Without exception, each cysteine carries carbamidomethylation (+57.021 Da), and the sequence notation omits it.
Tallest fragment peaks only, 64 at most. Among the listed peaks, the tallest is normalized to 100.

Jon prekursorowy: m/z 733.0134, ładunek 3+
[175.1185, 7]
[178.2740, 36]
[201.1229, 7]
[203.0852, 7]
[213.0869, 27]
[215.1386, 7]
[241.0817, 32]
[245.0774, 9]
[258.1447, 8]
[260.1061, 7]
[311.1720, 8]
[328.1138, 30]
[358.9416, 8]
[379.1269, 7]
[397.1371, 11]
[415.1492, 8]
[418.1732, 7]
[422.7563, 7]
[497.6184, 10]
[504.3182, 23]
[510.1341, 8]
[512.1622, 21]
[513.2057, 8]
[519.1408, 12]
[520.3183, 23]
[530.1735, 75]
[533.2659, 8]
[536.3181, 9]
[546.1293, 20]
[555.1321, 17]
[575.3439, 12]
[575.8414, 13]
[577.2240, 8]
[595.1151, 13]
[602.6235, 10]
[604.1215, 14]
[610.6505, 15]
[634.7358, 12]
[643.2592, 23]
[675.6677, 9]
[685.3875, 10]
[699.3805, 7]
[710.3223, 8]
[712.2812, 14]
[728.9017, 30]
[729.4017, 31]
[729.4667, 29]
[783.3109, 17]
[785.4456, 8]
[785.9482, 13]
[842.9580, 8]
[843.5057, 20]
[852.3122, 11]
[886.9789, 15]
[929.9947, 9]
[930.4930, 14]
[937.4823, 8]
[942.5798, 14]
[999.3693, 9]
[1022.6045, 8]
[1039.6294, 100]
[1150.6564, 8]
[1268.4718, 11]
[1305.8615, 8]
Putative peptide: [Acetyl]-S[Phospho]ESSDISAMQPVNPKPFLK [likely]; else [Acetyl]-SES[Phospho]SDISAMQPVNPKPFLK [long shot]; else [Acetyl]-SESS[Phospho]DISAMQPVNPKPFLK [long shot]
Too few site-determining ions to place the modification firmly.
Labelled peaks, taking the likeliest candidate:
201.1229: int(IS)
203.0852: int(AM)
241.0817: b2-H3PO4
260.1061: int(MQ)
311.1720: int(PVN)
328.1138: b3-H3PO4
415.1492: b4-H3PO4
418.1732: int(SAMQ)
504.3182: y4
520.3183: y9²⁺
530.1735: b5-H3PO4
536.3181: int(PVNPK)
643.2592: b6-H3PO4
685.3875: y12²⁺
728.9017: y13²⁺
729.4017: y13²⁺ iso1
729.4667: y6
785.4456: y14²⁺
785.9482: y14²⁺ iso1
842.9580: y15²⁺
843.5057: y7
929.9947: y17²⁺
930.4930: y17²⁺ iso1
942.5798: y8
1022.6045: y9-NH3
1039.6294: y9
1150.6564: y10-NH3

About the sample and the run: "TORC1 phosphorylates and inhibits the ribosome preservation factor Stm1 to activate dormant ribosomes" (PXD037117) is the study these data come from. The study covers Saccharomyces cerevisiae and Homo sapiens. Sample details: extract: phosphopeptides (Fe(III)-IMAC enrichment). MS used: Orbitrap Fusion Lumos.